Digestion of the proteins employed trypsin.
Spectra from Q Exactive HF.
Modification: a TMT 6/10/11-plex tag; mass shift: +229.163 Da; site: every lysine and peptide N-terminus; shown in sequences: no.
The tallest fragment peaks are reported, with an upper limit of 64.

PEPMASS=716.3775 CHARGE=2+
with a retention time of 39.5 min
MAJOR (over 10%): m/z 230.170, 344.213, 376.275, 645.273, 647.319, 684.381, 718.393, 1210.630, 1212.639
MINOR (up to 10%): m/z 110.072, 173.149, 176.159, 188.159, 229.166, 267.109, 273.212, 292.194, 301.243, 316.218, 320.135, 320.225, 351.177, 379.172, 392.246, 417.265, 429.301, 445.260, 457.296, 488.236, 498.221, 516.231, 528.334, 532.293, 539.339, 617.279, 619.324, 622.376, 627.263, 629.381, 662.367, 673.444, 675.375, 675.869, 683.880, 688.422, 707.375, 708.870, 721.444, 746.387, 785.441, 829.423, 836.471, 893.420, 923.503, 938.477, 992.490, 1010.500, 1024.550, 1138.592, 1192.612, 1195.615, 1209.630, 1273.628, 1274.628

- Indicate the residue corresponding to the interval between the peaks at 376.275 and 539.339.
  The interval measures 163.064 and matches tyrosine (Y), residue mass 163.063.

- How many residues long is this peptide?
  Number of residues: 8.

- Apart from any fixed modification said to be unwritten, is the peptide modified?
  Yes, modified as follows: oxidation on M6.

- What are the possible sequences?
    NTSDVM[Oxidation]YK (prob. 0.99)

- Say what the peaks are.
  684.381: parent-CH4SO++ | 230.170: whole tag | 647.319: b4+ | 718.393: a5+ | 376.275: y1+ | 344.213: b1+ | 721.444: y4-CH4SO+ | 746.387: b5+ | 622.376: y3-CH4SO+ | 539.339: y2+ | 829.423: b6-CH4SO+ | 316.218: a1+ | 445.260: b2+ | 1024.550: y7-CH4SO+ | 923.503: y6-CH4SO+ | 532.293: b3+ | 836.471: y5-CH4SO+ | 619.324: a4+ | 417.265: a2+ | 707.375: parent-H2O++ | 785.441: y4+ | 992.490: b7-CH4SO+ | 893.420: b6+